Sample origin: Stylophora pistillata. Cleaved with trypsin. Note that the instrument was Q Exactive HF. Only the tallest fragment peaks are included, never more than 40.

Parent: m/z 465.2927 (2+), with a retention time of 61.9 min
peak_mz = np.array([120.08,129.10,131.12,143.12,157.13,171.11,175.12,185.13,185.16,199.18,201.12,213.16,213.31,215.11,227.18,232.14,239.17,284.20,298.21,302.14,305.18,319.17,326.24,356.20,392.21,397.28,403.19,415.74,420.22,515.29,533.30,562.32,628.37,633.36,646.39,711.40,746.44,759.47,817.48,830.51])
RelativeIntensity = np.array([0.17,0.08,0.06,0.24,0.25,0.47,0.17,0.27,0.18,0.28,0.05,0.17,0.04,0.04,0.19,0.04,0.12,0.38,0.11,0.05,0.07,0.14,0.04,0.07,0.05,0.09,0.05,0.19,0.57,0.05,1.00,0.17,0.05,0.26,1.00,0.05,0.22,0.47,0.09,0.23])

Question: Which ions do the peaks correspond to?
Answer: 533.30: y5, 646.39: y6, 420.22: y4, 759.47: y7, 171.11: b2, 284.20: b3, 199.18: internal-IL-CO, 185.13: internal-AI, 157.13: internal-AI-CO, 143.12: a2, 830.51: y8, 227.18: internal-IL, 175.12: y1, 319.17: y3, 298.21: internal-AIL, 397.28: b4, 628.37: y6-H2O, 515.29: y5-H2O, 403.19: y4-NH3, 302.14: y3-NH3, 232.14: y2, 215.11: y2-NH3

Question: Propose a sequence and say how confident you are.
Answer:
1. VAILLTSGR [confident]

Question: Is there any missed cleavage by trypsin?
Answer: None present.

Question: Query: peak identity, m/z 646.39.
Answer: Peak m/z 646.39 -> y6: the last 6 residues (LLTSGR), charge 1+.

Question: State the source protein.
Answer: Collagen alpha-3(VI) chain (COL6A3, A0A2B4RUX8), residues 1590 to 1598.

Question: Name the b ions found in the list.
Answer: b2, b3 and b4.